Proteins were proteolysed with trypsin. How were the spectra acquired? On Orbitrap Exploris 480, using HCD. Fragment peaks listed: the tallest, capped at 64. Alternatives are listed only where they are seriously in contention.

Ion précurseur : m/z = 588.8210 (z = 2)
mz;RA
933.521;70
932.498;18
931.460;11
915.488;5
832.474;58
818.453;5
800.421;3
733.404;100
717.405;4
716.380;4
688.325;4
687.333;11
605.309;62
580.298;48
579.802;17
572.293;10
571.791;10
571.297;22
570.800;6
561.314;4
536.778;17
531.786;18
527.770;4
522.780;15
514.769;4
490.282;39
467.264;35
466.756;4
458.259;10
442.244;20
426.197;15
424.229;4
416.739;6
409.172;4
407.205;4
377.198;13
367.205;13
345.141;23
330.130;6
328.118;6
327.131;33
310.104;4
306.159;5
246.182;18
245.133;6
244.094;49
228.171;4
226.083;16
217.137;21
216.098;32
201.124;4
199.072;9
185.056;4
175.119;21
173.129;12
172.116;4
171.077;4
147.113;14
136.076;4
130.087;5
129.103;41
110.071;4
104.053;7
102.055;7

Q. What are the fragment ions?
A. [(147.11, "y1"), (246.18, "y2"), (717.41, "y6"), (818.45, "y7"), (932.50, "y8"), (466.76, "y8 2+"), (245.13, "b2"), (931.46, "b8"), (129.10, "y1-H2O"), (130.09, "y1-NH3"), (228.17, "y2-H2O"), (915.49, "y8-NH3"), (217.14, "a2"), (580.30, "parent-NH3 2+"), (104.05, "M immonium")]

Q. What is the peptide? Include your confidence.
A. MLNTDKIDVK (99%)
Probably mixed in: NETVKDLAMR (2+), giving y1 175.12, b2 244.09, y2 306.16, b3 345.14, y3 377.20, y4 490.28, y5 605.31, b6 687.33, y6 733.40, b7 800.42, y7 832.47, y8 933.52